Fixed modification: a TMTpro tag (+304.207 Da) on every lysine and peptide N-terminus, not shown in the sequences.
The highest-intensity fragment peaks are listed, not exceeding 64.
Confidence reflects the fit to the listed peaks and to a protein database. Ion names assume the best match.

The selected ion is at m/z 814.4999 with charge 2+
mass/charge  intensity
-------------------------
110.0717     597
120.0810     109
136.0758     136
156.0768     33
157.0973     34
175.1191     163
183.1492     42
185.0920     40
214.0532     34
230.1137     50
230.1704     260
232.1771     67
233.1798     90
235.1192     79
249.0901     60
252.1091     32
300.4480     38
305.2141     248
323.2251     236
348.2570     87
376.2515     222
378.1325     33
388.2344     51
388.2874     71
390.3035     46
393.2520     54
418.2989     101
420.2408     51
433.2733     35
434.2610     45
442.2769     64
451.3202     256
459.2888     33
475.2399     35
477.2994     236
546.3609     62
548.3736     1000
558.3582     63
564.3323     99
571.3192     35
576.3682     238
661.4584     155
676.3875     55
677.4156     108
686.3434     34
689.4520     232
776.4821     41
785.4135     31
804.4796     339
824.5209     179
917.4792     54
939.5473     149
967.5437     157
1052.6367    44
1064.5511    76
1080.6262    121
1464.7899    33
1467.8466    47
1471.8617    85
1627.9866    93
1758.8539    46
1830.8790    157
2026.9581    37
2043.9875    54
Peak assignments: y2 (548.37), b5 (804.48), y1 (451.32), tag ion (305.21), b3 (576.37), b2 (477.30), b4 (689.45), b1 (376.25), y4 (824.52), b6 (967.54), y3 (661.46), y5 (939.55), imm(Y) (136.08), b7 (1080.63), parent (1627.99), a1 (348.26), b3-H2O (558.36), y6 (1052.64), a5 (776.48), b2-H2O (459.29)
Top candidate: ATVLN[Deamidated]YLPK (0.99)
PTMs: deamidation on N5; Chemical formula: C64[13C]14H128N12[15N]4O20; Explained intensity: 53%; Bond coverage: 8 of 8; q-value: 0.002; Residues whose order the peaks leave open: none

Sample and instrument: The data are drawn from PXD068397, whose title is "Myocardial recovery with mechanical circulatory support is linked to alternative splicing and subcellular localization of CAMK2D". The sample originates from Homo sapiens. The digesting enzyme was trypsin. Which instrument? Q Exactive HF-X. Multiply charged fragments may be listed at their singly charged m/z, since the data were charge-deconvoluted.